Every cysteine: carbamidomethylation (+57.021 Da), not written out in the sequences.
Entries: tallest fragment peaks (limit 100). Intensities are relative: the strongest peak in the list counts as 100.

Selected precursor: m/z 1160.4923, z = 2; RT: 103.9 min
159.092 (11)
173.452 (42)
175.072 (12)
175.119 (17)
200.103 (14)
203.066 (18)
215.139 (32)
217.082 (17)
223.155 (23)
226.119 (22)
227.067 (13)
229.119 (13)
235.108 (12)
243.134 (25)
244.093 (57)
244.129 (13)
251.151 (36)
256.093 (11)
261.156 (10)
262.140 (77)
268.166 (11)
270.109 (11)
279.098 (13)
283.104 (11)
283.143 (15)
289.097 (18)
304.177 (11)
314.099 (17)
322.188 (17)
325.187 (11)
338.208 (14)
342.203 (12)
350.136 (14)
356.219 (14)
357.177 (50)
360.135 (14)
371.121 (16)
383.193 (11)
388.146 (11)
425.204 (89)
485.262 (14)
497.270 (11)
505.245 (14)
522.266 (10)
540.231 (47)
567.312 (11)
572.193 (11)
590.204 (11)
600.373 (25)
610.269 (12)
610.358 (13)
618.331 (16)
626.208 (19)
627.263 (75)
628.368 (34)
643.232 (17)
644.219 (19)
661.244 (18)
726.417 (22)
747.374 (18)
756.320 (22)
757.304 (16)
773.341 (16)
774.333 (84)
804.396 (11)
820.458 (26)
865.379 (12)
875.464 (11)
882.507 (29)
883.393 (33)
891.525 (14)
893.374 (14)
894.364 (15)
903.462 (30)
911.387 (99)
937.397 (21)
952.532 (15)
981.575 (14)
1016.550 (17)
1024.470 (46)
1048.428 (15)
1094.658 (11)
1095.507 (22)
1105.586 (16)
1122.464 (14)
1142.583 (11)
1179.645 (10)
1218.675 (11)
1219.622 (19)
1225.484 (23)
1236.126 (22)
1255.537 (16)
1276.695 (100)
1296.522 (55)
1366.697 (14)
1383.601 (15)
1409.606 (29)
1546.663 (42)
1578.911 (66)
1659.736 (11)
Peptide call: DSEGNSALHIACQYFSDYDK
Confidence: secure, 99%
Could also be: -
Modified residues: only the fixed ones
Elemental formula: C99H142N26O37S
Calculated monoisotopic mass: 2318.9750 Da
Cleavages seen: 14 of 19
Organism: Fusobacterium nucleatum
Ions assigned:
262.14  y2+
425.20  y3+
540.23  y4+
627.26  y5+
937.40  y7+
1225.48  y9+
1296.52  y10+
1409.61  y11+
1659.74  y13+
203.07  b2+
590.20  b6+
661.24  b7+
774.33  b8+
911.39  b9+
1024.47  b10+
1095.51  b11+
1255.54  b12+
1383.60  b13+
1546.66  b14+
244.13  y2-H2O+
1048.43  y8-NH3+
314.10  b3-H2O+
371.12  b4-H2O+
572.19  b6-H2O+
643.23  b7-H2O+
644.22  b7-NH3+
756.32  b8-H2O+
757.30  b8-NH3+
893.37  b9-H2O+
894.36  b9-NH3+
175.07  a2+
883.39  a9+
217.08  SE internal
223.16  LH-CO internal
235.11  FS internal
251.15  LH internal
279.10  DY internal
289.10  CQ internal
322.19  ALH internal
350.14  FSD internal
360.14  ACQ internal
388.15  SEGN internal

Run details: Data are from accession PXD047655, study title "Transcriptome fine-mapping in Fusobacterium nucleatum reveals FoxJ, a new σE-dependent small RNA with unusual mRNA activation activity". Source species: Fusobacterium nucleatum subsp. nucleatum ATCC 23726. Sample details: strain: ATCC 23726; material: cells; genome: NZ_CP028109.1. The proteins had been digested by trypsin. Measured on Orbitrap Fusion (HCD).